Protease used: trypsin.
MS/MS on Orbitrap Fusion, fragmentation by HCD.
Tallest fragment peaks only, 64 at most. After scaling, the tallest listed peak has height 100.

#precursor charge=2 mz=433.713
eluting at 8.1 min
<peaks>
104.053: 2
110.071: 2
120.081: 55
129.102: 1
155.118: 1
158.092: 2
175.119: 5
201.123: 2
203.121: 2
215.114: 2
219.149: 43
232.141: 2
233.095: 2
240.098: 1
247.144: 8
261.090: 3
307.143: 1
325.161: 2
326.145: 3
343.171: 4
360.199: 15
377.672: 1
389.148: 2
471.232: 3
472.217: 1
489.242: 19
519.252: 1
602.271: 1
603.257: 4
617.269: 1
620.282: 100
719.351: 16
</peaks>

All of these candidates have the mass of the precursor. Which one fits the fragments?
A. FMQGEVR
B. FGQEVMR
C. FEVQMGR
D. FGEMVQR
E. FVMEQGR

Result: E, FVMEQGR. The number of matched b and y ions is 2 for A, 2 for B, 3 for C, 2 for D and 7 for E.

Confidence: secure, 99%
Fragment annotation: 104.05 (immonium M) | 120.08 (immonium F) | 158.09 (y1-NH3) | 175.12 (y1) | 215.11 (y2-NH3) | 219.15 (a2) | 232.14 (y2) | 233.10 (int ME-CO) | 247.14 (b2) | 261.09 (int ME) | 343.17 (y3-NH3) | 360.20 (y3) | 389.15 (int MEQ) | 471.23 (y4-H2O) | 472.22 (y4-NH3) | 489.24 (y4) | 602.27 (y5-H2O) | 603.26 (y5-NH3) | 620.28 (y5) | 719.35 (y6)